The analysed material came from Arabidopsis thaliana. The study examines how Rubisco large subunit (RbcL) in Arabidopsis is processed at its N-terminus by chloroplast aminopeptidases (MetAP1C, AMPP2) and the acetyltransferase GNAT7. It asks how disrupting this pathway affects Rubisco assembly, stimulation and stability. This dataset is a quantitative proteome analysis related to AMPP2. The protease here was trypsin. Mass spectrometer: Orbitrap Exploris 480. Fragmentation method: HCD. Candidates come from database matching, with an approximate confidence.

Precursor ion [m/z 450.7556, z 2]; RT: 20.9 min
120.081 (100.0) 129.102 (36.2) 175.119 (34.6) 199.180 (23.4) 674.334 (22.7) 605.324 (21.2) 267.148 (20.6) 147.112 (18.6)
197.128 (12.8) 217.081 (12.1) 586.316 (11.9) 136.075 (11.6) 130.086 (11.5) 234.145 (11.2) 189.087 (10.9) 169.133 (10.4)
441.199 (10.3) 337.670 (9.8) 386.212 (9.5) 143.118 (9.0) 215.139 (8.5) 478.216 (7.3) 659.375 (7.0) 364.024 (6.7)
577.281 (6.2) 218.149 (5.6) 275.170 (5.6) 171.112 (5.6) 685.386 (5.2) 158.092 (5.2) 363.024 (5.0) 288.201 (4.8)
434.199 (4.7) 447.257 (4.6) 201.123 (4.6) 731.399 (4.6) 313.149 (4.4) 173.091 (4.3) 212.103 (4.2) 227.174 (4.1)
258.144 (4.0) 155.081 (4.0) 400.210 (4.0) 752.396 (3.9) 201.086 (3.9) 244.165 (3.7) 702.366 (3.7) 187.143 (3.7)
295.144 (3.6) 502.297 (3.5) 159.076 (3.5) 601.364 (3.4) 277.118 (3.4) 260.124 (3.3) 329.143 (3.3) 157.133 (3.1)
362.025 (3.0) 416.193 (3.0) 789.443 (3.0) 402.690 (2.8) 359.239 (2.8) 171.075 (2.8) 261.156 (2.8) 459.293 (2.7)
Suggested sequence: IIPVEDSK
Confidence: near certain
Elemental formula: C40H69N9O14
Precursor mass error: +0.3 ppm
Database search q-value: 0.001
Observed mass: 899.497 Da
Assigned peaks: y(1)-H2O (129.102), y(1)-NH3 (130.086), y(1) (147.112), a(2) (199.180), b(2) (227.174), y(2) (234.145), y(6)^2 (337.670), y(4) (478.216), y(5) (577.281), y(6) (674.334)